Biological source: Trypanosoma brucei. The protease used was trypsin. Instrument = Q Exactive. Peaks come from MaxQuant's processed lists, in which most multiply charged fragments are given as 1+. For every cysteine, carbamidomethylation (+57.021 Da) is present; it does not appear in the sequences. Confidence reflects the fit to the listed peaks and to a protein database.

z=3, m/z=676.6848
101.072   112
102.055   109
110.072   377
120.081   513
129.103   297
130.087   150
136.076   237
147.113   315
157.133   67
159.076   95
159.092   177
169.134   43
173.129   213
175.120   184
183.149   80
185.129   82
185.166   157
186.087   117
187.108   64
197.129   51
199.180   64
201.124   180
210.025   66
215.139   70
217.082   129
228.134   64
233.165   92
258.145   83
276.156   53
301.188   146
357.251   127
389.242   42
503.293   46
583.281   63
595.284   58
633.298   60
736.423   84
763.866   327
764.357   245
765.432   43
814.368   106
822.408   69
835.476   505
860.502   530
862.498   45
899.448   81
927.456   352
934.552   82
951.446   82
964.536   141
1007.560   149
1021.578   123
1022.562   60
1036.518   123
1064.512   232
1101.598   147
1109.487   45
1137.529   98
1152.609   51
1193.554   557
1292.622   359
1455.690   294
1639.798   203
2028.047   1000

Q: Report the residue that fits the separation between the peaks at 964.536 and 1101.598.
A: It works out to 137.062, which fits histidine (H) (residue mass 137.059).

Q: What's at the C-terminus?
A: Lysine (K).

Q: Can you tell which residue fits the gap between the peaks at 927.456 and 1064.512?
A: The interval measures 137.056 and matches histidine (H), residue mass 137.059.

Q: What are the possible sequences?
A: LNDRDEALHEVYALLEK (confidence 99%)

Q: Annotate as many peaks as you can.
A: y(1) (147.113), y(2) (276.156), y(3) (389.242), y(6) (736.423), y(8) (964.536), y(9) (1101.598), b(2) (228.134), b(7) (814.368), b(8) (927.456), b(9) (1064.512), b(10) (1193.554), b(11) (1292.622), b(12) (1455.690), b(13)++ (763.866), b(14) (1639.798), y(1)-H2O (129.103), y(1)-NH3 (130.087), y(2)-H2O (258.145), a(9) (1036.518), precursor (2028.047), imm(E) (102.055), imm(H) (110.072), imm(Y) (136.076)

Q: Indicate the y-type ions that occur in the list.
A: y1, y2, y3, y6, y8 and y9.